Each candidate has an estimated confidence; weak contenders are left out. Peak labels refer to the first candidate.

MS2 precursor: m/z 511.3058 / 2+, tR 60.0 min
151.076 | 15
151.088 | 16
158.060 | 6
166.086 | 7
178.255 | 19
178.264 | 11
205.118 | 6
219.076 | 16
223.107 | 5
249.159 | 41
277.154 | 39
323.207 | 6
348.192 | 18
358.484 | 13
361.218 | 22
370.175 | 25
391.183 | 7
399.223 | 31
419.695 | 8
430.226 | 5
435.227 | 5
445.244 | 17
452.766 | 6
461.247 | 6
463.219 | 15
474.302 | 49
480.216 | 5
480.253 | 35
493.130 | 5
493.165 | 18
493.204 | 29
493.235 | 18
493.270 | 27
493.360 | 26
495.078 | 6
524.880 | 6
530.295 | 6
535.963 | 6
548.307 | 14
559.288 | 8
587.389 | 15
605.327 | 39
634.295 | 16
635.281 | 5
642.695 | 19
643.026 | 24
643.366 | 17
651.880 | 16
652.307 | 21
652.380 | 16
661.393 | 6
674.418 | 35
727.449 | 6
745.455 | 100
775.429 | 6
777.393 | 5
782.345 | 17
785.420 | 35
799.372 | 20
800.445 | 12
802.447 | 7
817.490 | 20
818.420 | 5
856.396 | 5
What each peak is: 205.118 y(2) +SV; 361.218 y(3) +R; 474.302 y(4) +I; 587.389 y(5) +L; 674.418 y(6) +S; 745.455 y(7) +A; 277.154 b(2) +YL; 348.192 b(3) +A; 435.227 b(4) +S; 548.307 b(5) +L; 661.393 b(6) +I; 817.490 b(7) +R; 452.766 b(8)^2 +S; 727.449 y(7)-H2O; 530.295 b(5)-H2O; 249.159 a(2)
Proposed peptide: YLASLIRSV [very strong]
Mods: none
Formula: C47H80N12O13
Calculated mass: 1020.5968 Da
Error: +0.3 ppm
Matched intensity: 36%
Backbone bonds with an ion: 7 of 8
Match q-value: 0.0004
Organism: Homo sapiens
Precursor neutral mass: 1020.597 Da
Order not shown by the fragments: Y1-L2

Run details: Derived from Homo sapiens. The sample: material: brain tumor tissue; clinical group: medulloblastoma; extract: HLA class I immunoprecipitation (W6/32). Protease treatment was omitted before the peptides were measured. Precursors were fragmented using CID; instrument: Orbitrap Fusion Lumos.